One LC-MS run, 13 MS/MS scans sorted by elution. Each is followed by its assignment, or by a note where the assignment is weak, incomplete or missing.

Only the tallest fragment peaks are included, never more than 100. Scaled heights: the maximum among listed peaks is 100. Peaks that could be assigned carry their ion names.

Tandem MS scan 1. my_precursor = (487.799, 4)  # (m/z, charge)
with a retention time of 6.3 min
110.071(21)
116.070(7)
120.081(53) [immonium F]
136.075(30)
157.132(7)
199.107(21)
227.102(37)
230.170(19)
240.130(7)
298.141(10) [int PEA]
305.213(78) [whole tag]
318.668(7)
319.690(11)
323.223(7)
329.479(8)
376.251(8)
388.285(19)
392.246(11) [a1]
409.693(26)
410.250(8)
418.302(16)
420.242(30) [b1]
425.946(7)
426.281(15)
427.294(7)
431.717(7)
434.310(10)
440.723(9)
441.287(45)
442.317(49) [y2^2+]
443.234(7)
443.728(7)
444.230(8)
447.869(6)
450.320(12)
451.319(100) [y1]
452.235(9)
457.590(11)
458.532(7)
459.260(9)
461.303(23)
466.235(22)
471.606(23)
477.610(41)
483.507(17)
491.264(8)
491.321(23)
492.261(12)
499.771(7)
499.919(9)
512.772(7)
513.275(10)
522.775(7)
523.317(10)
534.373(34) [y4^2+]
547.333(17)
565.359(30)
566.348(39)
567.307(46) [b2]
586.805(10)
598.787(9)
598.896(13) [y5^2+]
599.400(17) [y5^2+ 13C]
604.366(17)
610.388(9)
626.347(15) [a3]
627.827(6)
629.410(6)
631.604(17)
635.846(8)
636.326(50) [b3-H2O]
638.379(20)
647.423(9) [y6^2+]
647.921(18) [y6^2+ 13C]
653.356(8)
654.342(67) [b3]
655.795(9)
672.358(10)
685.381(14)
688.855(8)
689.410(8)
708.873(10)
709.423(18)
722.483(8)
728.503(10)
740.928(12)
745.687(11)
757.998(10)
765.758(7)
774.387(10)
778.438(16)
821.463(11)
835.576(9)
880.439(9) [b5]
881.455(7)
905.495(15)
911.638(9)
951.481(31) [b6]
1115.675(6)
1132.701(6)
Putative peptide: [TMTpro]-DFSPEALK[TMTpro]K[TMTpro] as its M+1 isotope (high)
Intensity explained: 37%
Order not fixed by the main ion series: none

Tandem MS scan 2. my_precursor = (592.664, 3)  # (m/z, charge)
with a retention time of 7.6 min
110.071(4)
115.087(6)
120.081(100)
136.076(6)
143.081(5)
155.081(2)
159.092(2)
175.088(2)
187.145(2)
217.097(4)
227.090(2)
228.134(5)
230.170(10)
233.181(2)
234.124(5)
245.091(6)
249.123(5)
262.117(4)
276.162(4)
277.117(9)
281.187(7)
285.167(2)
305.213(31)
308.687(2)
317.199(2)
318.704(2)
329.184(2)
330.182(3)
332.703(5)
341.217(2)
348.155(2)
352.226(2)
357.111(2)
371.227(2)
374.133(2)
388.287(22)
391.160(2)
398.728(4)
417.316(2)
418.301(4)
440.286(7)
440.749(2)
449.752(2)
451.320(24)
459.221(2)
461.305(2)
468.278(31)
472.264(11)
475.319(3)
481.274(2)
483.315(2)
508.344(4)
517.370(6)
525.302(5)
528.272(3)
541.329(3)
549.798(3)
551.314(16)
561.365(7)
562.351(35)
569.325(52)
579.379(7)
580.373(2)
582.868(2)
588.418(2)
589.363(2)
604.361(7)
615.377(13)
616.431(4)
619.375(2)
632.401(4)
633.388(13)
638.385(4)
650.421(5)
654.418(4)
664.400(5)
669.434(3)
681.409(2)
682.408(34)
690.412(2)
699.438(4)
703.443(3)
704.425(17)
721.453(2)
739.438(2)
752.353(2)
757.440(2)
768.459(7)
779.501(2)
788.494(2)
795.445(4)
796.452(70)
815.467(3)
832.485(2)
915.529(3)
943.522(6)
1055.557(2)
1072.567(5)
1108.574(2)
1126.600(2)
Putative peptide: not identified

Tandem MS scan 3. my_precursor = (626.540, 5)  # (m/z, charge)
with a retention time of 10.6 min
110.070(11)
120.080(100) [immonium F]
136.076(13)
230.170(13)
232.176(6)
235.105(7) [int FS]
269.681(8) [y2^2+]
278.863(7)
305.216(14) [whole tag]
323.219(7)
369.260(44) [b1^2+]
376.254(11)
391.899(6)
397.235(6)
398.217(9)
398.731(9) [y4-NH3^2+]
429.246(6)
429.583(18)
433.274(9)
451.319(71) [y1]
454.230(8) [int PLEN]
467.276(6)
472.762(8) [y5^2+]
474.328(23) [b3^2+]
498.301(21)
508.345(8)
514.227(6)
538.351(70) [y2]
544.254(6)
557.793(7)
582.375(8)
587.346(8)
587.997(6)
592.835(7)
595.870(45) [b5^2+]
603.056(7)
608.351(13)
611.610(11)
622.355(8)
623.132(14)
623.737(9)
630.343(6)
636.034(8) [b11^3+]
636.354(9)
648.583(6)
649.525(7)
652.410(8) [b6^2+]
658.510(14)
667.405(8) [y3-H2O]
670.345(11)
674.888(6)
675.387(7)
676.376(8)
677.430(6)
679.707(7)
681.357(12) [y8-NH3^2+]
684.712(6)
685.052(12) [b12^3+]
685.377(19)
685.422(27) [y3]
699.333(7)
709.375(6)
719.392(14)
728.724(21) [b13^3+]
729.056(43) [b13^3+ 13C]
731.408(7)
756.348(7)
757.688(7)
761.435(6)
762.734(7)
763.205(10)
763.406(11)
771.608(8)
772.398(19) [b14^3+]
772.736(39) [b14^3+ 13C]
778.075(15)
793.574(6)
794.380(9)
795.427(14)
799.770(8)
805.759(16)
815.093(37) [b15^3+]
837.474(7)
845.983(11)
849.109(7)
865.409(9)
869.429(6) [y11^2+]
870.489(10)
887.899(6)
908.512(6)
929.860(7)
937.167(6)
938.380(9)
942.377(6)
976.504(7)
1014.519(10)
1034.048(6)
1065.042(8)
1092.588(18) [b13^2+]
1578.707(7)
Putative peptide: [TMTpro]-K[TMTpro]PLENLSDEDRFMMQFSK[TMTpro] as its M+1 isotope (high)
Intensity explained: 50%
Order not fixed by the main ion series: P2-L3, E4-N5, D8-R11

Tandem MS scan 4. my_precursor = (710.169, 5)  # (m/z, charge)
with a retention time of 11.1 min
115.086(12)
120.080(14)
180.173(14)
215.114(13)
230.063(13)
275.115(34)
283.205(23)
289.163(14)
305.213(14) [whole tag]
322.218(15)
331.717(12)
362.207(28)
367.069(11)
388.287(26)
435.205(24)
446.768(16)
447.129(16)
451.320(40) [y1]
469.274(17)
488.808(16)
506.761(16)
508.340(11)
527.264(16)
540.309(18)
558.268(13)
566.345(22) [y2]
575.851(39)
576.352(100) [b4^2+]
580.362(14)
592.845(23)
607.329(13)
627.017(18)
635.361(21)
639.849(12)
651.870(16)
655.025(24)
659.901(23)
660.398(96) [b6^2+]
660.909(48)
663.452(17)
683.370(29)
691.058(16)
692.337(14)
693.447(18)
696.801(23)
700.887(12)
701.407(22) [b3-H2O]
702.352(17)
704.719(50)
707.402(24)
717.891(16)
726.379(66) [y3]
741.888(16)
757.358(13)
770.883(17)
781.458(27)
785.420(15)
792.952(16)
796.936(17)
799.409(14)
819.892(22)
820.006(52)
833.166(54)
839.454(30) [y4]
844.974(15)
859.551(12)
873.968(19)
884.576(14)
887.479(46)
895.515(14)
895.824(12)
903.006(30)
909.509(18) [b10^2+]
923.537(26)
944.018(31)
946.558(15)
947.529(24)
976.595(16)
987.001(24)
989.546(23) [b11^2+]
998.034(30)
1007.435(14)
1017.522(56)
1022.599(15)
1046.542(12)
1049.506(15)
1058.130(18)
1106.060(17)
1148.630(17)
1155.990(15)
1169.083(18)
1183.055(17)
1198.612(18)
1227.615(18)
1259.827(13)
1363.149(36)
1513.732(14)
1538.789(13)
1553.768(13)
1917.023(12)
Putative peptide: [TMTpro]-DIWK[TMTpro]PAPC[Carbamidomethyl]QIC[Carbamidomethyl]VC[Carbamidomethyl]DNGAILC[Carbamidomethyl]DK[TMTpro] as its M+1 isotope (fairly high)
Intensity explained: 19%
Order not fixed by the main ion series: D1-K4, P5-A6, P7-I10, V12-I18

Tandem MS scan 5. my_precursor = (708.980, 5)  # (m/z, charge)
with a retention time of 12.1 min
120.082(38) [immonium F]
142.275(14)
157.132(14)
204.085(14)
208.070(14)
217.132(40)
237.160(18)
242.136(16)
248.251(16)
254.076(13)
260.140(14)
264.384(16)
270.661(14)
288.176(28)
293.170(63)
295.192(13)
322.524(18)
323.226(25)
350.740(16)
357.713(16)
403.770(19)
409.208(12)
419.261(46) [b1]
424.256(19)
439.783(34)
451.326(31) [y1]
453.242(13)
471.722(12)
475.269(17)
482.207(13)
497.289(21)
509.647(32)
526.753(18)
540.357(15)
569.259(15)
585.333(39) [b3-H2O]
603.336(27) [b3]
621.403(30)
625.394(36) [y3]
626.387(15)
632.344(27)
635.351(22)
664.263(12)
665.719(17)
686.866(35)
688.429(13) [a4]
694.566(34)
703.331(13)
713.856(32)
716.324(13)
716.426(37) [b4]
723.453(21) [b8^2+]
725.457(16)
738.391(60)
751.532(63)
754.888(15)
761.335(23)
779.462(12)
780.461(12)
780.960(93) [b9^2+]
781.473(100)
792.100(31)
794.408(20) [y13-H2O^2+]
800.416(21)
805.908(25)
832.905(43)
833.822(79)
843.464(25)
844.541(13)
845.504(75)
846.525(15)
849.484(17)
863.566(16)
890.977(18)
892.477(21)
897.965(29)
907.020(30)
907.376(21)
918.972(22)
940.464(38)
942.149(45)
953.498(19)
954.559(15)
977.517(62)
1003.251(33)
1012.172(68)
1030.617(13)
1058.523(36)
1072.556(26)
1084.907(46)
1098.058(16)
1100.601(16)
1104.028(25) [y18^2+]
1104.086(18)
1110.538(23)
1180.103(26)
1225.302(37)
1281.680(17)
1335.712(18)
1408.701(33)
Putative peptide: [TMTpro]-NPSLPSK[TMTpro]LDPFESSDPFSSSSVSSK[TMTpro] as its M+2 isotope (medium)

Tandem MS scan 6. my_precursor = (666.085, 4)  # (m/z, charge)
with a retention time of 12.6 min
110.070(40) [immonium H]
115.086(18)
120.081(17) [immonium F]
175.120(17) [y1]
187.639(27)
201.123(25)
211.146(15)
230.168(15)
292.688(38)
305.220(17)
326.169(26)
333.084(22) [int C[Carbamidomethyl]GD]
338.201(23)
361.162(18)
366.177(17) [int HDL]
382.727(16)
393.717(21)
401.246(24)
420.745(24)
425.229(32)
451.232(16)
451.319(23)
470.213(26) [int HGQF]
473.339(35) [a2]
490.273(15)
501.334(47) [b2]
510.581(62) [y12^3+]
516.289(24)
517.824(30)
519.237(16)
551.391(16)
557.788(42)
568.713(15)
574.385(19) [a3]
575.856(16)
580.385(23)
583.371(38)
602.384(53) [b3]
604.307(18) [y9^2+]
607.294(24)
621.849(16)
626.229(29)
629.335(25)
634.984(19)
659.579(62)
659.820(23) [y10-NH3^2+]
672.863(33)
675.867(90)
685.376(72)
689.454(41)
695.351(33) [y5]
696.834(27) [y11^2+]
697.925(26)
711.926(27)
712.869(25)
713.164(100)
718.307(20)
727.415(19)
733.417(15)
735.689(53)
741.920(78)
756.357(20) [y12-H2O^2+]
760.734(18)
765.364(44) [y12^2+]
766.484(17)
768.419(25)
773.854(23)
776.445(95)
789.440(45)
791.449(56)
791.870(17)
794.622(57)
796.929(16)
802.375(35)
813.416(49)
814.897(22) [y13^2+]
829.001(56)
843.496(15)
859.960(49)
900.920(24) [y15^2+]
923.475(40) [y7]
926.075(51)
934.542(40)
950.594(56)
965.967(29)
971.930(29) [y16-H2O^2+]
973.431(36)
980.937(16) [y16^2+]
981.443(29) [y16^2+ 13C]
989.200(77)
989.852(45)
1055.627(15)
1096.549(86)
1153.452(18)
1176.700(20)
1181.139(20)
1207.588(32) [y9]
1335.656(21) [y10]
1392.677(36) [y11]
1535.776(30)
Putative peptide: [TMTpro]-PVTVC[Carbamidomethyl]GDVHGQFHDLMELFR (high)
Intensity explained: 24%
Peptide ends: one end was not made by the enzyme
Order not fixed by the main ion series: P1-V2, G6-D7, F12-H13, D14-L15, M16-F19

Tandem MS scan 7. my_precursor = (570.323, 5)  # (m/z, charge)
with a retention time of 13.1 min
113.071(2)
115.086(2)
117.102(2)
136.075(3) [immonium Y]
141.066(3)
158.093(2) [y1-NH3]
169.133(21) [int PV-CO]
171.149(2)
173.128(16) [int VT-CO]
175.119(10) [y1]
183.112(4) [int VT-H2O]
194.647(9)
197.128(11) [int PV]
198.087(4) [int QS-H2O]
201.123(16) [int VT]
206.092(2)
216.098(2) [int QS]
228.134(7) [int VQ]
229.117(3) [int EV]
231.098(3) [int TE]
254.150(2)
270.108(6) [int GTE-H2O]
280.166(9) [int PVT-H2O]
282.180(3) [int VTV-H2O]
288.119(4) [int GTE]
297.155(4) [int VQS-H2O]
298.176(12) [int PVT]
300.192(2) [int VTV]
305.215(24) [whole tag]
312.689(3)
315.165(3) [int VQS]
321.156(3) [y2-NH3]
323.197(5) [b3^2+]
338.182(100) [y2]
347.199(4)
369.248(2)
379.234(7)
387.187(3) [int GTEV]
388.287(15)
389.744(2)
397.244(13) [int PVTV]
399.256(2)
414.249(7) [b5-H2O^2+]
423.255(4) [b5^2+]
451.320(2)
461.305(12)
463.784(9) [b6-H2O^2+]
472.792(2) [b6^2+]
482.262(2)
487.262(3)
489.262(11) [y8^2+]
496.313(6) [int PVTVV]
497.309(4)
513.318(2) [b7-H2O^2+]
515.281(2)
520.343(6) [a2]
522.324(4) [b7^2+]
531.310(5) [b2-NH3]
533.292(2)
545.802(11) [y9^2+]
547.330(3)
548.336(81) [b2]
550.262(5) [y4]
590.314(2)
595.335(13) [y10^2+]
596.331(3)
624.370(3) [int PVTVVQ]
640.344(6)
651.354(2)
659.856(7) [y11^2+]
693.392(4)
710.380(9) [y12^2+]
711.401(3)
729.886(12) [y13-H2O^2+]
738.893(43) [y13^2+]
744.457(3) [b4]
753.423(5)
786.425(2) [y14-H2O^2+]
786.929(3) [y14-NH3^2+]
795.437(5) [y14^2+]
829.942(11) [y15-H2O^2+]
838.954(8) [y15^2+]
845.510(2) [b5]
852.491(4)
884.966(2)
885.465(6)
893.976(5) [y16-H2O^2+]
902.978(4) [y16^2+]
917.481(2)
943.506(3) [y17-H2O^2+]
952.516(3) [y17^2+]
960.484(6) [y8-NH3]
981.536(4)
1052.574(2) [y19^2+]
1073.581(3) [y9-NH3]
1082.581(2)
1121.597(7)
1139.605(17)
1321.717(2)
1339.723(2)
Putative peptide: DK[TMTpro]PVTVVQSIGTEVIGTLRPDYR (high)
Intensity explained: 78%
Order not fixed by the main ion series: D1-K2, G16-R19, P20-D21

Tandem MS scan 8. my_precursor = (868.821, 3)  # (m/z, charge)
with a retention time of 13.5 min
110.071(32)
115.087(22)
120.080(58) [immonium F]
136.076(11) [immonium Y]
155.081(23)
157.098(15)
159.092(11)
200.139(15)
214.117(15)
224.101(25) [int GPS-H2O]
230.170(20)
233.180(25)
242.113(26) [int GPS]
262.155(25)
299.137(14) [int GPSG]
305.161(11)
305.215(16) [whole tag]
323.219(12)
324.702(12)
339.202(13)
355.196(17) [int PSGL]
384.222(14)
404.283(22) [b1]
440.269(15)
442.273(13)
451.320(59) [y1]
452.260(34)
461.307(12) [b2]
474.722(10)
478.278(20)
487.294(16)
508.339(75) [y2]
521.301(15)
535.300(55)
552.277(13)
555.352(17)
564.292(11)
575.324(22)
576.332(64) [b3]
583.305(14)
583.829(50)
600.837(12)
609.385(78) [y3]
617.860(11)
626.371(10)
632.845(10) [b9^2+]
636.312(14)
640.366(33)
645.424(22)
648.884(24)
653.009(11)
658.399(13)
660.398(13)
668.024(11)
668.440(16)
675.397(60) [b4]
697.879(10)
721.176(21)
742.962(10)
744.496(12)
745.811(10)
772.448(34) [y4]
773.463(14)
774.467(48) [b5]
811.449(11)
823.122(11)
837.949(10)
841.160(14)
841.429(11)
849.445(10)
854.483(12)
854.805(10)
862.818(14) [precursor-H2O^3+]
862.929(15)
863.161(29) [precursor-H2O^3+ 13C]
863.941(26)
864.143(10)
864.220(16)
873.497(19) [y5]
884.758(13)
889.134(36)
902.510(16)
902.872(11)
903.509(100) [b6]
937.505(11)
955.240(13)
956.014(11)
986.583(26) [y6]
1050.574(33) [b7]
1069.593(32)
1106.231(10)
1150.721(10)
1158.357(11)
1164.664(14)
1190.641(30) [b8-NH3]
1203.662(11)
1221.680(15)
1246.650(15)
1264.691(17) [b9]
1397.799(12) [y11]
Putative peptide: [TMTpro]-VGDVVEFR[Deamidated]GPSGLLTYTGK[TMTpro] (fairly high)
Intensity explained: 43%
Order not fixed by the main ion series: P10-L13

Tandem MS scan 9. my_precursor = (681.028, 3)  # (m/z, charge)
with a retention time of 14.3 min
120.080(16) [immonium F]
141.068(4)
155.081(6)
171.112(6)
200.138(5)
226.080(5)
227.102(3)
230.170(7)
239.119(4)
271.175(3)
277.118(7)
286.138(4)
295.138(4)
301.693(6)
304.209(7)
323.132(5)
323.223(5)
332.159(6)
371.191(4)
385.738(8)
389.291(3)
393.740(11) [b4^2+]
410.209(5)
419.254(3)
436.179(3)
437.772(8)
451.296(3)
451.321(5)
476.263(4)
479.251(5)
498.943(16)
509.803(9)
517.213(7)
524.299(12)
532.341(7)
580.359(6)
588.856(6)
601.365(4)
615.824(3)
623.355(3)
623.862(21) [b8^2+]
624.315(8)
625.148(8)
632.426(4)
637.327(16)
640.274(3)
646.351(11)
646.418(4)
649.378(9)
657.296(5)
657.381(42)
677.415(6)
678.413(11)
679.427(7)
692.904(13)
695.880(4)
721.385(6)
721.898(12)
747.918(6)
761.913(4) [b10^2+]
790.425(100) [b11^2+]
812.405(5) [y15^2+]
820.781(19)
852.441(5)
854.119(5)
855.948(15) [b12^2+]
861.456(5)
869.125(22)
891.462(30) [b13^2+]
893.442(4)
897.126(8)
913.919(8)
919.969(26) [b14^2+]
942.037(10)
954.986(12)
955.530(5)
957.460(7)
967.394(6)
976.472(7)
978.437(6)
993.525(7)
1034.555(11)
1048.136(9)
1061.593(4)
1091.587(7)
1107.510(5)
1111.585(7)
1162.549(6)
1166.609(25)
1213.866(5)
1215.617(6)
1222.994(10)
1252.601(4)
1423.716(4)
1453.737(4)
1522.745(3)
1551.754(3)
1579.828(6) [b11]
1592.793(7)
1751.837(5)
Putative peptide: [TMTpro]-IPDRPYSLFEGMAGAI (high)
Intensity explained: 27%
Peptide ends: one end was not made by the enzyme
Order not fixed by the main ion series: P2-R4, P5-L8, F9-E10, A15-I16

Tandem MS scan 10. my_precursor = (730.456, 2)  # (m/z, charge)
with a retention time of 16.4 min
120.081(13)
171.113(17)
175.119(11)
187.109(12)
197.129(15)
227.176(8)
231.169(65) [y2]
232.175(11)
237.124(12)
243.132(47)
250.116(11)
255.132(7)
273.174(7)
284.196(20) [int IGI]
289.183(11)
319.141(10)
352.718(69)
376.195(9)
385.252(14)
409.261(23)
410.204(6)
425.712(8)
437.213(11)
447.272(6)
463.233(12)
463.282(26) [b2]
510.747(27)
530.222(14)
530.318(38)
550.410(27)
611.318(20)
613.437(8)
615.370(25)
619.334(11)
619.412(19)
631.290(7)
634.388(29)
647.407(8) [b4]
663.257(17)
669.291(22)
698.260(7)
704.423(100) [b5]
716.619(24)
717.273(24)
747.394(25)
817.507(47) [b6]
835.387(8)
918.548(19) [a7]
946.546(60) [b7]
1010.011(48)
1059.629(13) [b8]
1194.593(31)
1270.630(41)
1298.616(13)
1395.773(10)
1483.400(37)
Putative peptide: [TMTpro]-TGLAGLEIGILV (high)
Intensity explained: 29%
Peptide ends: one end was not made by the enzyme
Order not fixed by the main ion series: T1-G2, L3-A4, G9-I10, L11-V12

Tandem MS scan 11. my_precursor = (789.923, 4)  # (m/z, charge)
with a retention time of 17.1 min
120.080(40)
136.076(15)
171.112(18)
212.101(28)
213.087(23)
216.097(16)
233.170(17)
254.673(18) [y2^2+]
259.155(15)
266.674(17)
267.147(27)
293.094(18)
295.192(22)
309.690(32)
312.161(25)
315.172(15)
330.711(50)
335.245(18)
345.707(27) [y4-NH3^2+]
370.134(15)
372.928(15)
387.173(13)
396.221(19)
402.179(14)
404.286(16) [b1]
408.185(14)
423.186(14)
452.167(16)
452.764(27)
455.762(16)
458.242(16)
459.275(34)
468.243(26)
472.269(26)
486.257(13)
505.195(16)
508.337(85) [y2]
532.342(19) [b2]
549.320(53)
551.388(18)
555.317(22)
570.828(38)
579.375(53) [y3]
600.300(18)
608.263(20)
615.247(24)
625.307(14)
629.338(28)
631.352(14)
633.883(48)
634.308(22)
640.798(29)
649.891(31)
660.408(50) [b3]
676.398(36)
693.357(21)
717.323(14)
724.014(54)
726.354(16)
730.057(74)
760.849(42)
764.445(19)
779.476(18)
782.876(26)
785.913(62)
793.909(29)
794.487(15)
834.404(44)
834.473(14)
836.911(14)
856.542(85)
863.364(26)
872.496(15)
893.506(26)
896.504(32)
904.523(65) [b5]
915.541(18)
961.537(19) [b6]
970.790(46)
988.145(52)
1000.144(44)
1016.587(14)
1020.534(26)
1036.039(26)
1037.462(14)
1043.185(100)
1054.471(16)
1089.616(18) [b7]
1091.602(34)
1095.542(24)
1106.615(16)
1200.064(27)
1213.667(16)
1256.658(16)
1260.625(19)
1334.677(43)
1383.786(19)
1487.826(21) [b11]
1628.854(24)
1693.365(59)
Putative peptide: [TMTpro]-VQQMIGQIDGLISQLEM[Oxidation]DQQAGK[TMTpro] as its M+2 isotope (fairly high)
Intensity explained: 14%
Order not fixed by the main ion series: M4-I5, I8-L11, I12-Q20, G22-K23

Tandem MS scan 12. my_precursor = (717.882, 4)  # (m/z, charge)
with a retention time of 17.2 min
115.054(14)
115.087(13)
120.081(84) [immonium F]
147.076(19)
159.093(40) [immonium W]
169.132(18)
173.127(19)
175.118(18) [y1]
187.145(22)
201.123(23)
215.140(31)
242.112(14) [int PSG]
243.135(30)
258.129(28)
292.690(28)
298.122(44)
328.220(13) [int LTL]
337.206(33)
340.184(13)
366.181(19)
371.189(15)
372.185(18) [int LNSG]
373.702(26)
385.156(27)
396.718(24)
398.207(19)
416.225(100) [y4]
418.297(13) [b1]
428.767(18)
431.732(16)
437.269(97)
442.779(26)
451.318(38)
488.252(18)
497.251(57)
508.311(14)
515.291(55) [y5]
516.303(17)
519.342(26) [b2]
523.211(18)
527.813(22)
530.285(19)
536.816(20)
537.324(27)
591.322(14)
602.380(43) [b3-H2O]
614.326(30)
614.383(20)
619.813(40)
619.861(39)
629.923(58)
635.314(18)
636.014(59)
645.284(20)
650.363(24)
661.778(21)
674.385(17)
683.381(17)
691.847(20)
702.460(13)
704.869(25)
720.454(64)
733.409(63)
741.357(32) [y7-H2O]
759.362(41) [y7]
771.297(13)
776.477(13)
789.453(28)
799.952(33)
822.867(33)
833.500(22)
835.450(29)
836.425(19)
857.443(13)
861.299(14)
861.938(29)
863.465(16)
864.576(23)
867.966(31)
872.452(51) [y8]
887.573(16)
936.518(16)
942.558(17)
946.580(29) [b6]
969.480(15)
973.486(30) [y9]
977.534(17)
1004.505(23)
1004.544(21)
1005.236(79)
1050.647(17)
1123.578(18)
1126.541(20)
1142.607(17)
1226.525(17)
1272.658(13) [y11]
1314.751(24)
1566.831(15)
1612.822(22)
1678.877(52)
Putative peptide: [TMTpro]-LTTVLNSGFLDEWLTLEDVPSGR as its M+2 isotope (fairly high) or [TMTpro]-LTTVLN[Deamidated]SGFLDEWLTLEDVPSGR as its M+1 isotope (very low)
Deamidation and a 13C precursor both add about 1 Da.
Intensity explained: 22%
Order not fixed by the main ion series: T3-N6, S7-E12, W13-L14, E17-D18, P20-G22

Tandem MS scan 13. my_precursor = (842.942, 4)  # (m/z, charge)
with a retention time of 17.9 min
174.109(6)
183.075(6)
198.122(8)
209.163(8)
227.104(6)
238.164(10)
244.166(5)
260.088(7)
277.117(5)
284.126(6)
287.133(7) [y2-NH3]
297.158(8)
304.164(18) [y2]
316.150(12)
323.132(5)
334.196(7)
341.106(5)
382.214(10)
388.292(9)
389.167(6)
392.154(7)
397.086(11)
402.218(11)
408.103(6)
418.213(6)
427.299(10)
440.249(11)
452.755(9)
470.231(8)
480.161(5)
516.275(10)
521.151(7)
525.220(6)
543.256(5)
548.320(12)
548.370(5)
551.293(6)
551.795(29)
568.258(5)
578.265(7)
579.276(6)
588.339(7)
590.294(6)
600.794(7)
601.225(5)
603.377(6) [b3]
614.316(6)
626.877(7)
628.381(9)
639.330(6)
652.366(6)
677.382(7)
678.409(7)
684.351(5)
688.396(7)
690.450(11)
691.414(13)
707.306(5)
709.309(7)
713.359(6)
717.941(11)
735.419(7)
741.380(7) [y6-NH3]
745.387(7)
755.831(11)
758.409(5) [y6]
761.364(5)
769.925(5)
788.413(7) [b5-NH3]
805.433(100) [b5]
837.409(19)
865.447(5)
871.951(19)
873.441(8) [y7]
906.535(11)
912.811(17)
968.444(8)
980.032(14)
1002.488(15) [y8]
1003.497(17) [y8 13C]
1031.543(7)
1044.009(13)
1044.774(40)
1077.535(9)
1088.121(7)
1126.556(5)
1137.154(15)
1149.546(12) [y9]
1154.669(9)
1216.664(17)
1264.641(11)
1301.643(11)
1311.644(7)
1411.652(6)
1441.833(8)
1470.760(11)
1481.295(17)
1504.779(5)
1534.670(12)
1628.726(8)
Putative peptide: [TMTpro]-GIQSDPQALGSFSGTLLQIFEDNLLNER as its M+2 isotope (fairly high)
Intensity explained: 20%
Order not fixed by the main ion series: G1-Q3, S4-D5, P6-I19, N23-N26, E27-R28

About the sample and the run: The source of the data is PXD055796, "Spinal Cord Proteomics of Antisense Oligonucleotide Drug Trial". The sample analysed here came from Homo sapiens. The protease used was trypsin. The instrument was Orbitrap Astral, and the fragmentation method was HCD.